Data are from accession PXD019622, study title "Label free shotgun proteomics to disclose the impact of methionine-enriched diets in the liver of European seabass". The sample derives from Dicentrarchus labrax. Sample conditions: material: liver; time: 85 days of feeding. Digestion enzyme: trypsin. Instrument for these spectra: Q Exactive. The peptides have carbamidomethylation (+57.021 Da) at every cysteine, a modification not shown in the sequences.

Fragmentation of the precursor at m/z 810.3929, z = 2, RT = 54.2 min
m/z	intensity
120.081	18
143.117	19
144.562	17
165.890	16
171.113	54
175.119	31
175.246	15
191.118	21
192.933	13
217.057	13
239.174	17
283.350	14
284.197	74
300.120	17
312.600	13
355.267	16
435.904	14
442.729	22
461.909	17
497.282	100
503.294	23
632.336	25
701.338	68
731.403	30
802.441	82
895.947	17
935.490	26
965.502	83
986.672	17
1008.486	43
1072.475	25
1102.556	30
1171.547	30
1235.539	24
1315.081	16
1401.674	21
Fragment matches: y1 (175.119) | y4 (503.294) | y5 (632.336) | y6 (731.403) | y7 (802.441) | y8 (965.502) | y9 (1102.556) | y12 (1401.674) | y12++ (701.338) | a2 (191.118) | int(PSD) (300.120) | Imm-F (120.081)
Likeliest peptide: AFPSDHYAVESQIR
How sure: very high, 99%
Modifications: none
Molecular formula: C72H106N20O23
Theoretical neutral mass: 1618.7740 Da
Precursor error: -1.7 ppm
Bonds covered: 8 of 13
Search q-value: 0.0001
Measured neutral mass: 1618.771 Da
Stretches of unproven order: A1-F2, P3-D5, S11-I13
Likely co-fragmented peptide: VALVYGQM[+15.9949]NEPPGAR, charge 2, m/z 809.41; its peaks: b2 (171.113) | b3 (284.197) | y5 (497.282) | y10 (1072.475) | y11 (1235.539)